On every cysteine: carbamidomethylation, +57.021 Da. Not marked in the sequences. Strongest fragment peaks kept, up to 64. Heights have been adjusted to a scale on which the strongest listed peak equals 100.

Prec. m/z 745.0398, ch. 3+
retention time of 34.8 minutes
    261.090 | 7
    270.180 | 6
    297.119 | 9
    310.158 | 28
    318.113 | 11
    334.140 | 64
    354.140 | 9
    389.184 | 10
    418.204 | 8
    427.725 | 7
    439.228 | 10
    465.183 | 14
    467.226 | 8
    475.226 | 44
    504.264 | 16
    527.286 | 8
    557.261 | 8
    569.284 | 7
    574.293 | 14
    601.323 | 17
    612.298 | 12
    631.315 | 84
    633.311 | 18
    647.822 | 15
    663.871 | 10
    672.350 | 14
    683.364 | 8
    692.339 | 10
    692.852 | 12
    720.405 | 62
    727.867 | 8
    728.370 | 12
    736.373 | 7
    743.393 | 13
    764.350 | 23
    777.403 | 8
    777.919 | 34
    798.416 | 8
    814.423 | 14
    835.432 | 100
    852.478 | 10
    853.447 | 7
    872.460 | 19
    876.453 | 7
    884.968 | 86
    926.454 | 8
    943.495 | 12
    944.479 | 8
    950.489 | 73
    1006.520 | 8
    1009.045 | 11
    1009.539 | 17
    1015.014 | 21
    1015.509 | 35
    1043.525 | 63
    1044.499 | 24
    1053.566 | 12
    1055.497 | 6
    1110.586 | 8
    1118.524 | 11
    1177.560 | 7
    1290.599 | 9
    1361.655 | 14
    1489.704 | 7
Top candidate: FGEMVDDLRGGLAQLGVGAGDR - 0.99
Precursor error: +0.8 ppm
Explained intensity: 65%
Cleavages seen: 15 of 21
Measured neutral mass: 2232.098 Da
Explained peaks: 835.432 [y17++], 884.968 [y18++], 631.315 [y7+], 950.489 [y19++], 334.140 [b3+], 1043.525 [y21++], 720.405 [y15++], 475.226 [y5+], 1015.509 [y20++ isotope], 777.919 [y16++], 1015.014 [y20++], 872.460 [y9+], 465.183 [b4+], 574.293 [y6+], 1361.655 [b13+], 943.495 [y10+], 318.113 [int GEM], 663.871 [y14++], 1290.599 [b12+], 418.204 [y4+], 557.261 [y6-NH3+], 876.453 [y18-NH3++], 1489.704 [b14+], 261.090 [int EM], 427.725 [y9-H2O++], 270.180 [int LGV]

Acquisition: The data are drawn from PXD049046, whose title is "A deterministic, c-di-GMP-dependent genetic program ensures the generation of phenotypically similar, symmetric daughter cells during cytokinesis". The sample was obtained from Myxococcus xanthus. The study asks how the diguanylate cyclase DmxA is recruited to the cell division site in Myxococcus xanthus and how its cytokinesis-timed c-di-GMP burst yields phenotypically similar daughter cells. Proximity labelling with miniTurbo-tagged baits (DmxA, FtsK) versus an sfGFP-miniTurbo control was used in cephalexin-treated cells to find divisome partners. Recorded for this sample: material: cells; treatment: biotin 100 µM and cephalexin 35 µg/ml; time: 4 h; medium: 1% CTT liquid medium; extract: streptavidin enrichment of biotinylated proteins, on-bead tryptic digest. The digesting enzyme was trypsin. How were the spectra acquired? On Orbitrap Exploris 480, using HCD.